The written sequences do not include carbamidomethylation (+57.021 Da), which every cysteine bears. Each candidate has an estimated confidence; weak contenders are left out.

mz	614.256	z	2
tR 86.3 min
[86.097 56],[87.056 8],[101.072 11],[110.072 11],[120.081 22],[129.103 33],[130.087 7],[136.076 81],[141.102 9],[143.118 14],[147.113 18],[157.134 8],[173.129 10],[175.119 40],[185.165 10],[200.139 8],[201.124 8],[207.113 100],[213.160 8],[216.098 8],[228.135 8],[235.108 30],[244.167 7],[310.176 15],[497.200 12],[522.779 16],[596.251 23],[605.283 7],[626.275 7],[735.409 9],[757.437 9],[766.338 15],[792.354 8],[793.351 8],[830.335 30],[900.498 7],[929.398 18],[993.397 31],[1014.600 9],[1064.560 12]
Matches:
1. SFYGM[Oxidation]NSN[Deamidated]YK 0.60
2. SFYGM[Oxidation]N[Deamidated]SNYK 0.40
Same sequence; the site is what is uncertain.
Interpreted peaks for the leading candidate: 207.11 = a2, 136.08 = Y immonium, 129.10 = y1-H2O, 993.40 = y8, 830.34 = y7, 235.11 = b2, 120.08 = F immonium, 147.11 = y1, 929.40 = y8-CH4SO, 310.18 = y2, 766.34 = y7-CH4SO, 497.20 = y8^2, 87.06 = N immonium, 626.28 = y5, 130.09 = y1-NH3

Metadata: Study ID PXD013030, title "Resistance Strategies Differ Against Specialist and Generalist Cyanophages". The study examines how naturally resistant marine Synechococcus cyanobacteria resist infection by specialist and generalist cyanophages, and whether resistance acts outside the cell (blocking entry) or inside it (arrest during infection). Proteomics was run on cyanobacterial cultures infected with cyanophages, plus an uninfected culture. Sample details: organism: Synechococcus; treatment: cyanophage infection. Protease for the digest: trypsin. Spectra were acquired by HCD fragmentation; the instrument was Q Exactive.